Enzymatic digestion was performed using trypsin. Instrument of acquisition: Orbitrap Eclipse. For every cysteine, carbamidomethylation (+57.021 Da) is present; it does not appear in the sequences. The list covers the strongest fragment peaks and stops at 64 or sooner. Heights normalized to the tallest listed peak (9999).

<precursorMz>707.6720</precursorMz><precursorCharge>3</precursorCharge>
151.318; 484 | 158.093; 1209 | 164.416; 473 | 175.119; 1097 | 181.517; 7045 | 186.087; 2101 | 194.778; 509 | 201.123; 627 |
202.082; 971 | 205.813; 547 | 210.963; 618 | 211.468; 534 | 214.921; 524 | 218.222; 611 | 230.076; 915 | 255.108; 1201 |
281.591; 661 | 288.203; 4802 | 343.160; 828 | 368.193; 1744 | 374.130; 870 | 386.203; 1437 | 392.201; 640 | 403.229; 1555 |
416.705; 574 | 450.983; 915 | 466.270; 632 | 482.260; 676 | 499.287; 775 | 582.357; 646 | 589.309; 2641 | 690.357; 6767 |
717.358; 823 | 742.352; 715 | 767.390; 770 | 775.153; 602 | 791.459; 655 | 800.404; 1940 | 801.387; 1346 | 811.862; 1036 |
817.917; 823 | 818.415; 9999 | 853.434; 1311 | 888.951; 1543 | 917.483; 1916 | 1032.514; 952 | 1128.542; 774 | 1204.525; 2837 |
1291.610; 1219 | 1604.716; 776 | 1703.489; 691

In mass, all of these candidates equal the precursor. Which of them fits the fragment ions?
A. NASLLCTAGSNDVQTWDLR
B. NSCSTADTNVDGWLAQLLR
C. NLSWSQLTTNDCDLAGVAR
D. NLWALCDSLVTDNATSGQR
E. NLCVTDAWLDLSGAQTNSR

Answer: A
Ion types: b and y; matched: 13 for A, 3 for B, 1 for C, 1 for D and 1 for E.

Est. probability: 0.99
Interpreted peaks: a2 at 158.093 | y1 at 175.119 | b2 at 186.087 | SL internal at 201.123 | SN internal at 202.082 | ND internal at 230.076 | b3-H2O at 255.108 | y2 at 288.203 | DVQ internal at 343.160 | b4-H2O at 368.193 | GSND internal at 374.130 | b4 at 386.203 | y3 at 403.229 | b5-NH3 at 482.260 | b5 at 499.287 | y4 at 589.309 | y5 at 690.357 | b7-H2O at 742.352 | y6-H2O at 800.404 | y6-NH3 at 801.387 | y14++ at 811.862 | y6 at 818.415 | y7 at 917.483 | y8 at 1032.514 | y9-H2O at 1128.542 | b12 at 1204.525 | y14-H2O at 1604.716